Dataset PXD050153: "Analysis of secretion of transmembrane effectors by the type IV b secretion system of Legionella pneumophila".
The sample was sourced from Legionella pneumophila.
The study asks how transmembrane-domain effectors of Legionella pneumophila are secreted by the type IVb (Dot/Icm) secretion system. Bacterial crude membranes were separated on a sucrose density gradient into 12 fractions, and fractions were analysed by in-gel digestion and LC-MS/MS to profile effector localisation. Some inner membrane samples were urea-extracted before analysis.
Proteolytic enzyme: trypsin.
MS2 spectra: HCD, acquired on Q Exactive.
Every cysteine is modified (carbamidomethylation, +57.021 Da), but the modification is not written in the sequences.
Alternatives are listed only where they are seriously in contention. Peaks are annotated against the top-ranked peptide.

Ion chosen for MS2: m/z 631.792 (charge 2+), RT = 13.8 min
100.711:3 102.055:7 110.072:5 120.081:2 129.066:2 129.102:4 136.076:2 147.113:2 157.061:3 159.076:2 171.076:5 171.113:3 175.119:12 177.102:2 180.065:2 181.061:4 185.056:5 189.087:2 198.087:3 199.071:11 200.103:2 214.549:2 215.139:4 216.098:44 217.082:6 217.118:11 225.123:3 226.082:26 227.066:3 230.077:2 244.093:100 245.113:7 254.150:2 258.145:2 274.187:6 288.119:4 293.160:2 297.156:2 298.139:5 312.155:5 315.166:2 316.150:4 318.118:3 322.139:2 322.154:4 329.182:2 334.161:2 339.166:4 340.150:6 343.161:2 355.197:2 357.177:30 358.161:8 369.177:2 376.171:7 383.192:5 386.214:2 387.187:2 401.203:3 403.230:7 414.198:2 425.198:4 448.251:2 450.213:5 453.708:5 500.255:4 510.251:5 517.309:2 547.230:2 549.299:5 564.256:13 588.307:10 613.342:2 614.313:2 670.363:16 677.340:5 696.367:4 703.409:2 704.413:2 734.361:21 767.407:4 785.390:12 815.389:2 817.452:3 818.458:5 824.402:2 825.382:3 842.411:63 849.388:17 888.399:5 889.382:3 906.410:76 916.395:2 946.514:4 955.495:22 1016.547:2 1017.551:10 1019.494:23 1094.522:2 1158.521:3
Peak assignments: 102.055 (imm. E) | 171.113 (int(IG)) | 175.119 (y1) | 216.098 (a2) | 226.082 (b2-H2O) | 227.066 (b2-NH3) | 230.077 (int(GN[Deamidated]G)) | 244.093 (b2) | 322.154 (y2) | 329.182 (a3) | 339.166 (b3-H2O) | 340.150 (b3-NH3) | 343.161 (int(IGN[Deamidated]G)) | 357.177 (b3) | 386.214 (y3-CH4SO) | 414.198 (b4) | 425.198 (y7 2+) | 450.213 (y3) | 453.708 (y8 2+) | 500.255 (y4-CH4SO) | 510.251 (y9 2+) | 547.230 (y4-NH3) | 564.256 (y4) | 613.342 (y5-CH4SO) | 670.363 (y6-CH4SO) | 677.340 (y5) | 734.361 (y6) | 785.390 (y7-CH4SO) | 842.411 (y8-CH4SO) | 849.388 (y7) | 889.382 (y8-NH3) | 906.410 (y8) | 955.495 (y9-CH4SO) | 1019.494 (y9)
Match: NEIGN[Deamidated]GLNQM[Oxidation]R - confident
Calculated monoisotopic mass: 1261.5721 Da
Bonds covered: 9 of 10
Order not fixed by the main ion series: N1-E2